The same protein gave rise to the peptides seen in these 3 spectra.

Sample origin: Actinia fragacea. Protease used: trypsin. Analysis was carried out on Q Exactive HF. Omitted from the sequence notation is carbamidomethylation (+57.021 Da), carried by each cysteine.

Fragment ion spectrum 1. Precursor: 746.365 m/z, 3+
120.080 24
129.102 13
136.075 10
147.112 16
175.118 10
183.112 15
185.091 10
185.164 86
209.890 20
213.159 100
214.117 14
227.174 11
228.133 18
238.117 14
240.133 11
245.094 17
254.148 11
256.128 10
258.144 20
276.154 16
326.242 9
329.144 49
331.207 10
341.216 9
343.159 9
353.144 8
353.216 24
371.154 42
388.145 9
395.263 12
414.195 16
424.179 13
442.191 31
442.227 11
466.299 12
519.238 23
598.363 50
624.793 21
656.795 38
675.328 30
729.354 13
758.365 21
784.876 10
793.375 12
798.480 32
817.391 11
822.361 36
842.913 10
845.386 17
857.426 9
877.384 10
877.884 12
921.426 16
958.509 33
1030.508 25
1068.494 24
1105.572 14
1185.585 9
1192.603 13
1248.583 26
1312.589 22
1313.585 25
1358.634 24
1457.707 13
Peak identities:
147.112  y1
276.154  y2
519.238  y4
675.328  y6
822.361  y7
921.426  y8
1068.494  y9
1312.589  y11
656.795  y11++
877.384  y16++
213.159  b2
326.242  b3
129.102  y1-H2O
258.144  y2-H2O
758.365  y7-CH4SO
857.426  y8-CH4SO
1248.583  y11-CH4SO
624.793  y11-CH4SO++
845.386  y16-CH4SO++
395.263  b4-H2O
466.299  b5-H2O
185.164  a2
238.117  int SAP-H2O
256.128  int SAP
343.159  int VNE
371.154  int PSAD
442.191  int PSADA
120.080  Imm-F
877.884  y16++ M+1
1313.585  y11 M+1
Candidates, best first:
  VIISAPSADAPM[+15.9949]FVM[+15.9949]GVNEEK (0.99)

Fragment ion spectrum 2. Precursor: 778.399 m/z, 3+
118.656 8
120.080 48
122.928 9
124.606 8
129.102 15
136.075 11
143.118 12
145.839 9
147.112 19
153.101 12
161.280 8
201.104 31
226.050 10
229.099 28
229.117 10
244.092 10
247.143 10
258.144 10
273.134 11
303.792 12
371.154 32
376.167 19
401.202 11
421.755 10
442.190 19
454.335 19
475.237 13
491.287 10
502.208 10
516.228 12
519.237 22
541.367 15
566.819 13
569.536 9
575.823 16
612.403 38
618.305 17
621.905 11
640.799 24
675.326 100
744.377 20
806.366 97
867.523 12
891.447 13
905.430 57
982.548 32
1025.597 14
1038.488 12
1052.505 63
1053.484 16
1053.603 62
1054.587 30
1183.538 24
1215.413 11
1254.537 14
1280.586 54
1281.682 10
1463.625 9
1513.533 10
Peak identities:
147.112  y1
519.237  y4
618.305  y5
675.326  y6
806.366  y7
905.430  y8
1052.505  y9
1183.538  y10
1280.586  y11
640.799  y11++
454.335  b4
541.367  b5
612.403  b6
867.523  b9
982.548  b10
575.823  b12++
1281.682  b13
129.102  y1-H2O
258.144  y2-H2O
502.208  y4-NH3
566.819  b12-H2O++
201.104  int PM-CO
229.099  int PM
244.092  int NE
247.143  int FV
371.154  int PSAD
376.167  int PMF
442.190  int PSADA
475.237  int PMFV
120.080  Imm-F
Candidates, best first:
  KVIISAPSADAPMFVMGVNEEK (0.99)

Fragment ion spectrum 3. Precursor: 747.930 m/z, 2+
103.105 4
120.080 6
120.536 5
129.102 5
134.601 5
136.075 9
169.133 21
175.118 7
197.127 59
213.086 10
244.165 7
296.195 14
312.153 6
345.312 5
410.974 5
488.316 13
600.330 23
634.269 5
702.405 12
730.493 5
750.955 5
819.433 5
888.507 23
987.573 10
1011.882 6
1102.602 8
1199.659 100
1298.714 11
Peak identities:
175.118  y1
488.316  y4
702.405  y6
888.507  y8
987.573  y9
1102.602  y10
1199.659  y11
600.330  y11++
1298.714  y12
197.127  b2
296.195  b3
169.133  a2
213.086  int PD
312.153  int VPD
Candidates, best first:
  VPVPDVSVVDLTVR (0.99)

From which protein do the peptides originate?
Glyceraldehyde-3-phosphate dehydrogenase (LOC116300146, A0A6P8I9T7, Actinia tenebrosa).

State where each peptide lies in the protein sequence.
KVIISAPSADAPMFVMGVNEEK (117-138), VIISAPSADAPMFVMGVNEEK (118-138), VPVPDVSVVDLTVR (234-247).

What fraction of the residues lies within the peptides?
covered=36; length=335 residues; coverage=11%